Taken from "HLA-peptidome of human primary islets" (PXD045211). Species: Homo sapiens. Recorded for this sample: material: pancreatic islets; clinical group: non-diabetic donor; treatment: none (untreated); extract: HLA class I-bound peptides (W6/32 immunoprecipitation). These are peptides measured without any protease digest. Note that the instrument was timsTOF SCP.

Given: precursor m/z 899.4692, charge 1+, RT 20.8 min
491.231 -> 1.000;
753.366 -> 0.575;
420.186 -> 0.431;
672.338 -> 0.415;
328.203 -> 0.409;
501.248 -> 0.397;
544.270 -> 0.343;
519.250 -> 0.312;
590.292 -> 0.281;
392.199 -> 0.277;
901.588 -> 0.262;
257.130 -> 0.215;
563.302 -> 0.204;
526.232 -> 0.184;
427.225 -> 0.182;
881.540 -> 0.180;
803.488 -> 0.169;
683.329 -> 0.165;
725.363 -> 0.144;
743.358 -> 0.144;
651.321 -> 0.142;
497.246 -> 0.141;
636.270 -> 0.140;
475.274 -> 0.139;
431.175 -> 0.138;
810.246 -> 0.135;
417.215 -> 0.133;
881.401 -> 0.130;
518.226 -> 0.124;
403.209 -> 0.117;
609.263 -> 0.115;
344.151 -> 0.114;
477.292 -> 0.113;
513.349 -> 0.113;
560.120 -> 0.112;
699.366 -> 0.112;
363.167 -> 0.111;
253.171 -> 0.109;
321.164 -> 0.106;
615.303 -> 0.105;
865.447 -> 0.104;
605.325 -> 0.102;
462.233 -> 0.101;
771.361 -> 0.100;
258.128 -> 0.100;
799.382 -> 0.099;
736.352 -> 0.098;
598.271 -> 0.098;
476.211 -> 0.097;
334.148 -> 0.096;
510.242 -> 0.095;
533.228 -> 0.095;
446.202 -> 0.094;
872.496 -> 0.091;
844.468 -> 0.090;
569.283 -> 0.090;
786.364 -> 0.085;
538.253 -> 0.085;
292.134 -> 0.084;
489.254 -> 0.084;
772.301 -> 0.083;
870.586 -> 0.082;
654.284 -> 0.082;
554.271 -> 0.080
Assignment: VGAGAYAYK
ID confidence: secure
Could also be: none
PTMs: none; Formula: C42H62N10O12; Calculated mass: 898.4549 Da; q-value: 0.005; Protein match: Apoptosis-inducing factor 1, mitochondrial (AIFM1, O95831); Residues: 78-86; Protein's organism: Homo sapiens; Order not shown by the fragments: V1-G2
Peaks accounted for: 363.167 [internal AGAY], 501.248 [b6-H2O], 519.250 [b6], 544.270 [y4], 590.292 [b7], 598.271 [y5-NH3], 615.303 [y5], 672.338 [y6], 725.363 [a8], 743.358 [y7], 753.366 [b8]